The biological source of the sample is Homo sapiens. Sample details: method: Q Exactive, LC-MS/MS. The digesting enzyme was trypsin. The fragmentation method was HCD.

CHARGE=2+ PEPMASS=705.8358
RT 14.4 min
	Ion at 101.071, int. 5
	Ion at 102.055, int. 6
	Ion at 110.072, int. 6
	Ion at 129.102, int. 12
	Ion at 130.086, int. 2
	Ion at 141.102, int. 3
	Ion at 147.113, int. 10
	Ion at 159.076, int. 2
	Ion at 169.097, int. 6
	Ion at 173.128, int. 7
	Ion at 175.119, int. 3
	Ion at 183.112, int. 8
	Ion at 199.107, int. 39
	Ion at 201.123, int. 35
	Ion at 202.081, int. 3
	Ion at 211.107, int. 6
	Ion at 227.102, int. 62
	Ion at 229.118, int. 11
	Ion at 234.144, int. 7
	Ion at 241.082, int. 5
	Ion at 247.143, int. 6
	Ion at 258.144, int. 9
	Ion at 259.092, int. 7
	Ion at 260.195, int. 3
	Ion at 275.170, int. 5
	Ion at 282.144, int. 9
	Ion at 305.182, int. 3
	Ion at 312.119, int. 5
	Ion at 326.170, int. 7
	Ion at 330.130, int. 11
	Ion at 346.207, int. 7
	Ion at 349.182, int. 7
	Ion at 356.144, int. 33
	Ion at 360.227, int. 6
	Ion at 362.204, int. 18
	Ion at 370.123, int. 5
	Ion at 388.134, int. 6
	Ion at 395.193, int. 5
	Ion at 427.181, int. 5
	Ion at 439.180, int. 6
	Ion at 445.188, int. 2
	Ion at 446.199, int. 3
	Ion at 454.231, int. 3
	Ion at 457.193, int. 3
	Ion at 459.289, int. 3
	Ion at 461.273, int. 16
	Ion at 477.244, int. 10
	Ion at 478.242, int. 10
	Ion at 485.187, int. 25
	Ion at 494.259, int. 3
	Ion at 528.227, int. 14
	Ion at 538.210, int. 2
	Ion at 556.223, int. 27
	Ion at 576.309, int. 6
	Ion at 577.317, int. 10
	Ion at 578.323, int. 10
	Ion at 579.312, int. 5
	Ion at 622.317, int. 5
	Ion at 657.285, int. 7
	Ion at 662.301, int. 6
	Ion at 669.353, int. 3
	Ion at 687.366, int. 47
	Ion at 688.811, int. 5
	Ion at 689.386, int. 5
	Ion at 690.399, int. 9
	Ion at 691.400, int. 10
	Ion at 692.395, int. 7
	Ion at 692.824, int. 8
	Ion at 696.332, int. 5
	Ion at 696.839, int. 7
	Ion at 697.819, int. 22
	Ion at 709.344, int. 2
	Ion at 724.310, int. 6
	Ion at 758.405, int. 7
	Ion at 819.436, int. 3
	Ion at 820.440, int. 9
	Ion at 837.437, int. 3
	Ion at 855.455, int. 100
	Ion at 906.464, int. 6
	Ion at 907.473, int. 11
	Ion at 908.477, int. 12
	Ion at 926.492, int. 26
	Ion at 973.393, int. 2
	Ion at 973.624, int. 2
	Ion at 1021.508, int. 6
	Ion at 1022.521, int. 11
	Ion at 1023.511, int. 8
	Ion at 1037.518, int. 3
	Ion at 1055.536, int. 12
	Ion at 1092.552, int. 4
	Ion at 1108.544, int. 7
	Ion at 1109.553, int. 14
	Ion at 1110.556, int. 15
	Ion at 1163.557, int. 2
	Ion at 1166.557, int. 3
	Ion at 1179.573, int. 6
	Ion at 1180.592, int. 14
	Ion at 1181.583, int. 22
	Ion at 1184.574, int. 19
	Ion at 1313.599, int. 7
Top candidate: PEEEAPAPEVGASK
Confidence: 90%
PTMs: none; Monoisotopic mass: 1409.6674 Da; Intensity explained: 62%; Cleavages seen: 11 of 13; From protein: Vitronectin (VTN, P04004); Residues: 118-131; Protein's organism: Homo sapiens; Measured neutral mass: 1409.657 Da; Order not shown by the fragments: P1-E2, P8-E9
Peak identities: y1 (147.11), y2 (234.14), y3 (305.18), y4 (362.20), y5 (461.27), y7 (687.37), y8 (758.41), y9 (855.46), y10 (926.49), y11 (1055.54), y12 (1184.57), b2 (227.10), b3 (356.14), b4 (485.19), b5 (556.22), b7 (724.31), y1-H2O (129.10), y1-NH3 (130.09), y7-H2O (669.35), y9-H2O (837.44), y10-H2O (908.48), y11-H2O (1037.52), y12-H2O (1166.56), b5-H2O (538.21), a2 (199.11), a4 (457.19), a5 (528.23), parent-H2O++ (696.84), internal-AP-CO (141.10), internal-AS (159.08), internal-AP (169.10), internal-EV-CO (201.12), internal-EV-H2O (211.11), internal-EV (229.12), internal-EE-H2O (241.08), internal-EE (259.09), internal-EEA-H2O (312.12), internal-PEV (326.17), internal-EEA (330.13), internal-EEE-H2O (370.12), internal-EEE (388.13), internal-PAPE (395.19), internal-EEAP (427.18), internal-PEVGA (454.23), internal-PAPEV (494.26), E immonium (102.06)